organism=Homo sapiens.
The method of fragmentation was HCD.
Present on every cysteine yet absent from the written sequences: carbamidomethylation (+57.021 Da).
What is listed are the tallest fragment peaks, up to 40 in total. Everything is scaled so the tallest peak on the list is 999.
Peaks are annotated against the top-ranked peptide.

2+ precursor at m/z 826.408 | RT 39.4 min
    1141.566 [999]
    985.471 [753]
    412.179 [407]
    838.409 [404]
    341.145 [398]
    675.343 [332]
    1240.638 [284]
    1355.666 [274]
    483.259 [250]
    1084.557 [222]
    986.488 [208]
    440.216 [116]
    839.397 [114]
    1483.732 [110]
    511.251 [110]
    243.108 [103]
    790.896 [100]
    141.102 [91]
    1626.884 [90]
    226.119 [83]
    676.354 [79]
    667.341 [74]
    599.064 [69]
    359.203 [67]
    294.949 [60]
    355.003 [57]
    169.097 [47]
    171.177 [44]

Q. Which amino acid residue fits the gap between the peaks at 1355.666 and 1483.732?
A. A gap of 128.066 fits glutamine (Q), residue mass 128.059.

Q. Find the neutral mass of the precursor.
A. Evaluating 2 × (m/z − 1.00728) gives 1650.801 Da.

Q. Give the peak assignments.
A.
- 1141.566: y(11)
- 985.471: y(9)
- 412.179: b(4)
- 838.409: y(8)
- 341.145: int PQD
- 675.343: y(7)
- 1240.638: y(12)
- 1355.666: y(13)
- 483.259: a(5)
- 1084.557: y(10)
- 440.216: int PQDV
- 1483.732: y(14)
- 511.251: b(5)
- 790.896: y(15) 2+
- 141.102: a(2)
- 226.119: int PQ
- 667.341: b(7)
- 359.203: y(3)
- 169.097: b(2)

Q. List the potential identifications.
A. APQDVGVFYGSTAPSR (99%)

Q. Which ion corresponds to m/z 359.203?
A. The peak at m/z 359.203 is assigned to y(3), which represents the last 3 residues (PSR), charge 1+.

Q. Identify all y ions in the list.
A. y3, y7, y8, y9, y10, y11, y12, y13, y14 and y15.

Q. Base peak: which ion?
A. The peak at m/z 1141.566 comes from y(11), that is, the last 11 residues (GVFYGSTAPSR), charge 1+.